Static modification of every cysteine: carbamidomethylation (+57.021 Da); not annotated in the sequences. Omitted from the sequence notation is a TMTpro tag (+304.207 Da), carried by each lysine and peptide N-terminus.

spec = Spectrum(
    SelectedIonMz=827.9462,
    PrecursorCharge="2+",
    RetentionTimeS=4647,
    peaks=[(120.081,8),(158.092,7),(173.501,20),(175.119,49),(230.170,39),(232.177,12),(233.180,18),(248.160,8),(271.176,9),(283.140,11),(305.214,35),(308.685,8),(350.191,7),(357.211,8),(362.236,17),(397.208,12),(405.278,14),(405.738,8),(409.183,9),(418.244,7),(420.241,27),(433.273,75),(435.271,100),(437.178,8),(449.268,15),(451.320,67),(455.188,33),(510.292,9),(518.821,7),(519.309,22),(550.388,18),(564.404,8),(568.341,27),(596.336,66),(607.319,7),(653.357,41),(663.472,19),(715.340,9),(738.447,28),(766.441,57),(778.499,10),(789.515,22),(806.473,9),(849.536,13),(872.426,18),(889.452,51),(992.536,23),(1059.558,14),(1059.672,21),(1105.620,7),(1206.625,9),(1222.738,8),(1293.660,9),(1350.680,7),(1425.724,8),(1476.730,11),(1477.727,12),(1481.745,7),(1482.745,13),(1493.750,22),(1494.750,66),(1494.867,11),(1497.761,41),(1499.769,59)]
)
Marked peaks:
- y1, 175.119
- y3, 435.271
- y5, 607.319
- y8, 889.452
- y10, 1059.558
- y11, 1206.625
- y12, 1293.660
- b1, 362.236
- b2, 449.268
- b3, 596.336
- b4, 653.357
- b5, 766.441
- y1-NH3, 158.092
- y2-NH3, 271.176
- y3-NH3, 418.244
- y8-NH3, 872.426
- a3, 568.341
- a5, 738.447
- internal-PGQ, 283.140
- internal-PGQGD, 455.188
- F immonium, 120.081
- cleaved tag, 305.214
Shortlist:
* GSFGLPGQGDFLR: very high
PTMs: only the fixed ones
Chemical formula: C69[13C]7H116N18[15N]2O21
Calculated monoisotopic mass: 1653.8799 Da
Taxon: Rattus norvegicus
Order not shown by the fragments: P6-Q8, G9-D10, F11-L12

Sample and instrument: The sample is from Rattus norvegicus. Recorded for this sample: material: whole brain. Protease: trypsin. The fragmentation method was HCD, and the measurements were made on Orbitrap Fusion.